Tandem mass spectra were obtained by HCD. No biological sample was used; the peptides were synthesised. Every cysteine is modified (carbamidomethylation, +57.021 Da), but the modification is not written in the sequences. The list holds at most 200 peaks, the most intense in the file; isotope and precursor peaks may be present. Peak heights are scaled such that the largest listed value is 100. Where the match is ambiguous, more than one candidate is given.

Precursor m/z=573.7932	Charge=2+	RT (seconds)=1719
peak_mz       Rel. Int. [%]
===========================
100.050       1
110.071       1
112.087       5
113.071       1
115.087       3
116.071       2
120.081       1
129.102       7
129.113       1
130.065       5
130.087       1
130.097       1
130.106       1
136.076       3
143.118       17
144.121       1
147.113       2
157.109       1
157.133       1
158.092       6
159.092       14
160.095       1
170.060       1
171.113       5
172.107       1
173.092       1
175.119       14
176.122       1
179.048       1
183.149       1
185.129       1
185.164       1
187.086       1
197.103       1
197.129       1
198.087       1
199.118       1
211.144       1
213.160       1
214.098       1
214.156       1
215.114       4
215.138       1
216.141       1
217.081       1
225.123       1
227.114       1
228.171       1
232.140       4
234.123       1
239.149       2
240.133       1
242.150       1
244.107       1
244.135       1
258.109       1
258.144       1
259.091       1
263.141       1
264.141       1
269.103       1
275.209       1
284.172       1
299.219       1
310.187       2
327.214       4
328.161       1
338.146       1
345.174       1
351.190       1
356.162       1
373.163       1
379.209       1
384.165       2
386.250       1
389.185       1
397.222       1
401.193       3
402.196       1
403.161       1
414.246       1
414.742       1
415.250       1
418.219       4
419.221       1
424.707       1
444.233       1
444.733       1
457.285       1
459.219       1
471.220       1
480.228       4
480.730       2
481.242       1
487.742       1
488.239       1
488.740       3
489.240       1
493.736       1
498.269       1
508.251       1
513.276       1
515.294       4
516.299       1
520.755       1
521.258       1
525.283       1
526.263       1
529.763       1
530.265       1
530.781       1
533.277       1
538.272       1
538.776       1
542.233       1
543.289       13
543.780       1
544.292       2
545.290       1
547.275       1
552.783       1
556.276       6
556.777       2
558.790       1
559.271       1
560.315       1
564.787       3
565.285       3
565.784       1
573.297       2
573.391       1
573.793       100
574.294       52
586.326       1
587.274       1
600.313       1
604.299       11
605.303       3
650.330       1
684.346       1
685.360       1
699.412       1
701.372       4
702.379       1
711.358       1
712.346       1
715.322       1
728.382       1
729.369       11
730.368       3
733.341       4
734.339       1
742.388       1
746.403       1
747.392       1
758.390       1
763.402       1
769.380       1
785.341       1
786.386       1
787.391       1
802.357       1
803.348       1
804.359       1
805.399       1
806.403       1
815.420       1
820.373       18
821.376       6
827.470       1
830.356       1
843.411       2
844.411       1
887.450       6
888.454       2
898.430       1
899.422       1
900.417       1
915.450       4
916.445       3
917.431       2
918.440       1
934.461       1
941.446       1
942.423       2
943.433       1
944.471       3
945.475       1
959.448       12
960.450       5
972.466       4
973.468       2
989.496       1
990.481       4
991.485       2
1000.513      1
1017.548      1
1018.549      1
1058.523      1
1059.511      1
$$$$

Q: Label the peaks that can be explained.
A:
ion	m/z
y1	175.12
y2	232.14
y3	418.22
y4	604.30
y5	733.34
y6	820.37
y7²⁺	488.74
y8²⁺	538.27
b2	171.11
b3	327.21
b4	414.25
b5	543.29
b6	729.37
b7	915.45
b8	972.47
y1-H2O	157.11
y1-NH3	158.09
y2-NH3	215.11
y3-NH3	401.19
y4-NH3	587.27
y6-H2O	802.36
y6-NH3	803.35
y7-NH3	959.45
y7-NH3²⁺	480.23
y8-NH3	1058.52
y8-NH3²⁺	529.76
b3-NH3	310.19
b4-NH3	397.22
b5-H2O	525.28
b5-NH3	526.26
b5-H2O²⁺	263.14
b6-H2O	711.36
b6-NH3	712.35
a2	143.12
a3	299.22
a4	386.25
a5	515.29
a6	701.37
a7	887.45
a8	944.47
precursor-H2O²⁺	564.79
precursor-NH3²⁺	565.29
precursor²⁺	573.79
int. SE	217.08
int. WG	244.11
int. WW-CO	345.17
int. WW	373.16
int. SEW	403.16
R-NH3 immonium	112.09
R immonium	129.11
W immonium	159.09
a2 M+1	144.12
W immonium M+1	160.10
y1 M+1	176.12
y3-NH3 M+1	402.20
b4 M+1	415.25
y3 M+1	419.22
y7-NH3²⁺ M+1	480.73
y7²⁺ M+1	489.24
a5 M+1	516.30
y8-NH3²⁺ M+1	530.27
y8²⁺ M+1	538.78
b5 M+1	544.29
b5 M+2	545.29
precursor-NH3²⁺ M+1	565.78
precursor²⁺ M+1	574.29
y4 M+1	605.30
a6 M+1	702.38
b6 M+1	730.37
y5 M+1	734.34
y6 M+1	821.38
a7 M+1	888.45
b7 M+1	916.45
a8 M+1	945.48
y7-NH3 M+1	960.45
b8 M+1	973.47

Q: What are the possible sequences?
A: AVRSEWWGR - 99%

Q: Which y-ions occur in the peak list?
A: y1, y2, y3, y4, y5, y6, y7 and y8.

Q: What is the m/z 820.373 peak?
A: The annotation at m/z 820.373 is y6, which stands for the last 6 residues (SEWWGR), charge 1+.

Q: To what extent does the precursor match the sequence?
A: Theoretical m/z = 573.7938, thus error = -1.0 ppm.

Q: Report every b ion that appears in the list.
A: b2, b3, b4, b5, b6, b7 and b8.